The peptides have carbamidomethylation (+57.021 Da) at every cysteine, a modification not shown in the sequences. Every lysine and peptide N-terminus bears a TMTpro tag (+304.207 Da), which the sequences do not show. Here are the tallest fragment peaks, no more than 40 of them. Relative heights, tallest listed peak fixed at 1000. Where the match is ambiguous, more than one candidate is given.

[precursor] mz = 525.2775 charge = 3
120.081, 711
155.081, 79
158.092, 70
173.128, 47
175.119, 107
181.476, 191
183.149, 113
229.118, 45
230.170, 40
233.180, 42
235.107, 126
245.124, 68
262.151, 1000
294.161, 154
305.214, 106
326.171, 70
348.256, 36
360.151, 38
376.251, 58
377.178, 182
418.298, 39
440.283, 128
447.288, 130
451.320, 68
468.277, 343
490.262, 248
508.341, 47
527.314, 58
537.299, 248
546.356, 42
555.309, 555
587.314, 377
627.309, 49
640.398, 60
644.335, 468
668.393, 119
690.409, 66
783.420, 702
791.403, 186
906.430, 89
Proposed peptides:
1. YSLDFGPLDSR, probability 99%
Calculated mass: 1572.8109 Da; Precursor error: -0.1 ppm; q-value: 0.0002; Precursor neutral mass: 1572.811 Da
What each peak is:
120.081: Imm-F
155.081: int(GP)
158.092: y1-17
175.119: y1
229.118: int(LD)
245.124: y2-17
262.151: y2
294.161: y5^2
305.214: whole tag
326.171: int(PLD)
360.151: y3-17
377.178: y3
440.283: a1
468.277: b1
490.262: y4
527.314: a2
537.299: b2-18
555.309: b2
587.314: y5
627.309: y6-17
640.398: a3
644.335: y6
668.393: b3
783.420: b4
791.403: y7
906.430: y8

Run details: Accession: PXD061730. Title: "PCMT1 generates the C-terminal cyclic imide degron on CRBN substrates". Species in the dataset: Homo sapiens and Mus musculus. Sample details: run type: fraction series; material: hippocampus; tmt channels: wild type and Crbn knockout mice (4 each); fraction: 10. The protease here was trypsin. Spectra were recorded on Orbitrap Eclipse using HCD fragmentation.